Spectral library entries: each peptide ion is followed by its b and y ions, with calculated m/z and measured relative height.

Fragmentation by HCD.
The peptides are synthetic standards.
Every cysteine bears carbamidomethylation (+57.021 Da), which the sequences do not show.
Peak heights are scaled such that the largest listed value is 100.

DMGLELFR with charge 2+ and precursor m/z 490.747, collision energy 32
175.119 10 y1+
247.075 17 b2+
304.096 20 b3+
322.187 7 y2+
417.180 1 b4+
435.271 15 y3+
564.314 35 y4+
677.398 11 y5+
734.420 100 y6+
865.460 1 y7+

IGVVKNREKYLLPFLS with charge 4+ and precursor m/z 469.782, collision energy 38
106.050 100 y1+
171.113 33 b2+
219.134 10 y2+
270.181 34 b3+
369.250 4 b4+
504.308 3 b13+++
512.817 4 b9++
553.331 3 b14+++
594.348 14 b10++
650.890 32 b11++
707.432 16 b12++
767.489 4 b7+
829.493 2 b14++
896.531 3 b8+
1024.626 2 b9+
1187.690 3 b10+
1300.774 6 b11+
1413.858 2 b12+

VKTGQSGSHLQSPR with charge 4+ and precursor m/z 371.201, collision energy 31
175.119 27 y1+
228.171 10 b2+
272.172 20 y2+
359.204 45 y3+
369.206 44 y6++
404.211 5 b12+++
412.722 15 y7++
441.233 28 y8++
441.725 18 b9++
461.576 26 y13+++
484.749 68 y9++
487.262 100 y4+
577.289 22 y11++
600.346 92 y5+
605.812 5 b12++
627.813 32 y12++
737.405 21 y6+
824.437 8 y7+
881.459 11 y8+
968.491 14 y9+

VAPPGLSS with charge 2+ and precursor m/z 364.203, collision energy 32
106.050 16 y1+
171.113 55 b2+
268.166 71 b3+
365.218 100 b4+
557.293 48 y6+

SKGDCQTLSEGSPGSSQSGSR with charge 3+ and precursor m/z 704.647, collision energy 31
175.119 2 y1+
216.134 4 b2+
262.151 1 y2+
319.172 3 y3+
388.183 2 b4+
389.163 3 b7++
406.204 9 y4+
431.704 100 y9++
445.705 1 b8++
475.220 7 y10++
489.221 3 b9++
534.263 5 y5+
548.213 1 b5+
568.252 1 y12++
582.253 3 b11++
611.768 1 y13++
621.295 11 y6+
625.770 2 b12++
676.272 6 b6+
708.327 15 y7+
765.349 36 y8+
777.320 9 b7+
862.401 93 y9+
890.404 12 b8+
949.433 7 y10+
977.436 6 b9+
1006.455 15 y11+
1106.478 5 b10+
1135.497 5 y12+
1163.500 4 b11+
1222.529 8 y13+
1250.532 12 b12+

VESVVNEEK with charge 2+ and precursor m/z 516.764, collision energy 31
147.113 10 y1+
229.118 53 b2+
276.155 5 y2+
316.150 9 b3+
359.193 2 y6++
405.198 4 y3+
415.219 2 b4+
519.241 16 y4+
618.309 29 y5+
717.378 13 y6+
804.410 100 y7+
933.452 23 y8+

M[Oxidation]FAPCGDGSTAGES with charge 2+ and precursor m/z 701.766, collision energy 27
106.050 6 y1+
235.092 8 y2+
292.114 13 y3+
295.111 61 b2+
363.151 12 y4+
366.148 100 b3+
464.199 5 y5+
623.232 11 b5+
780.301 5 y9+
795.280 9 b7+
852.302 21 b8+
939.333 12 b9+
940.331 4 y10+
1037.384 42 y11+
1040.381 15 b10+
1111.418 18 b11+
1168.440 21 b12+

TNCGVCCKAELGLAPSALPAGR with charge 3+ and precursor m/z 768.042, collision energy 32
175.119 4 y1+
216.098 4 b2+
257.161 1 y5++
376.129 2 b3+
384.722 6 y8++
400.230 11 y4+
420.240 1 y9++
513.314 3 y5+
532.218 2 b5+
584.352 4 y6+
590.731 1 b10++
671.383 9 y7+
768.436 100 y8+
839.473 10 y9+
1009.579 5 y11+
1122.663 2 y12+
1180.454 2 b10+
1350.560 2 b12+

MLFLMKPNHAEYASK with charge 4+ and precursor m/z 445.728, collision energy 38
147.113 100 y1+
234.145 60 y2+
245.132 33 b2+
305.182 31 y3+
392.200 20 b3+
403.196 15 y7++
468.245 32 y4+
508.743 30 y9++
572.791 23 y10++
597.288 21 y5+
638.311 7 y11++
668.325 38 y6+
694.853 7 y12++
768.387 5 y13++
805.384 31 y7+
919.427 9 y8+
1016.480 56 y9+
1144.575 4 y10+

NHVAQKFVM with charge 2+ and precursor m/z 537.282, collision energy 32
150.058 17 y1+
249.127 27 y2+
252.109 100 b2+
351.178 26 b3+
413.222 23 b7++
422.215 20 b4+
462.756 10 b8++
480.260 9 y8++
524.290 8 y4+
550.273 23 b5+
678.368 17 b6+
723.386 13 y6+
822.454 8 y7+
825.437 6 b7+